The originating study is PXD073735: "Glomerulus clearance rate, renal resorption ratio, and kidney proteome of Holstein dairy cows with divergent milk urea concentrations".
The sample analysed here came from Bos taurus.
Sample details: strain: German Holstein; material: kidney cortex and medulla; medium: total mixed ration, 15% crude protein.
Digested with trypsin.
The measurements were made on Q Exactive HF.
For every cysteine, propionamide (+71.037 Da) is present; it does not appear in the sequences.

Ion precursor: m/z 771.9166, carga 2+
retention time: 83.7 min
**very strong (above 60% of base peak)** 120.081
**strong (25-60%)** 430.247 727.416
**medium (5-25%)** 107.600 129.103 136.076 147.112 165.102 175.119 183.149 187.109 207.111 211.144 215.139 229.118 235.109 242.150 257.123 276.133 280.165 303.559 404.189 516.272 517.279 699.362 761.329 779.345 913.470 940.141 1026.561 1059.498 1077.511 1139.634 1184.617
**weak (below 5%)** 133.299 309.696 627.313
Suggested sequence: FQQLLADPSLPWK (confidence 0.99)
Modifications: none | Formula: C74H111N17O19 | Monoisotopic mass: 1541.8242 Da | Precursor error: -3.6 ppm | Explained intensity: 62% | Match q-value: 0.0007 | Protein's organism: Bos taurus
Fragment ions: 120.081 [imm F], 129.103 [y1-H2O+], 147.112 [y1+], 183.149 [LP-CO internal], 211.144 [LP internal], 242.150 [QL internal], 257.123 [QQ internal], 276.133 [b2+], 404.189 [b3+], 430.247 [y3+], 517.279 [b4+], 727.416 [y6+], 913.470 [b8+], 1026.561 [y9+], 1139.634 [y10+]